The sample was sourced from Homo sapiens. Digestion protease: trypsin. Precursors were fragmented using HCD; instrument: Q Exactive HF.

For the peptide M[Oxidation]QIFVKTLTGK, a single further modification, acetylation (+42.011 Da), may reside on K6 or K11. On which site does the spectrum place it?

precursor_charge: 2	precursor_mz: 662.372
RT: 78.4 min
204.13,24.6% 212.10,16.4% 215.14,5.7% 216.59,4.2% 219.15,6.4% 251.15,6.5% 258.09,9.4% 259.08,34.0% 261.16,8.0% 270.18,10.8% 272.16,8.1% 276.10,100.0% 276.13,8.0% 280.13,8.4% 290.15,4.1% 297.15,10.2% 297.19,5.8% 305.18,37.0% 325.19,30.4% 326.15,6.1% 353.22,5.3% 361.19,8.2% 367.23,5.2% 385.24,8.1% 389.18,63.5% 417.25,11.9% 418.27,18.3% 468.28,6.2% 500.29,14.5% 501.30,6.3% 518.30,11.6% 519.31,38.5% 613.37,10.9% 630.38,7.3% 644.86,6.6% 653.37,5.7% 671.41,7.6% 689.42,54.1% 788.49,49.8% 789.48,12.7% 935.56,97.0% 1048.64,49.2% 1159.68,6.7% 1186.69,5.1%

It is K6, and not K11, that fits y2 at 204.13, y3 at 305.18 and y5 at 519.31. The modification is located at K6, i.e. M[Oxidation]QIFVK[Acetyl]TLTGK.

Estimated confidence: 0.99
Fragment ions: 204.13 [y2] | 212.10 [b2-CH4SO] | 215.14 [internal TL] | 258.09 [b2-H2O] | 259.08 [b2-NH3] | 261.16 [internal IF] | 270.18 [internal VK[Acetyl]] | 272.16 [internal K[Acetyl]T] | 276.10 [b2] | 305.18 [y3] | 325.19 [b3-CH4SO] | 361.19 [a3] | 367.23 [internal K[Acetyl]TL-H2O] | 385.24 [internal K[Acetyl]TL] | 389.18 [b3] | 417.25 [internal FVK[Acetyl]] | 418.27 [y4] | 468.28 [y8²⁺] | 501.30 [y5-H2O] | 518.30 [internal FVK[Acetyl]T] | 519.31 [y5] | 653.37 [p-H2O²⁺] | 671.41 [y6-H2O] | 689.42 [y6] | 788.49 [y7] | 935.56 [y8] | 1048.64 [y9] | 1159.68 [y10-NH3]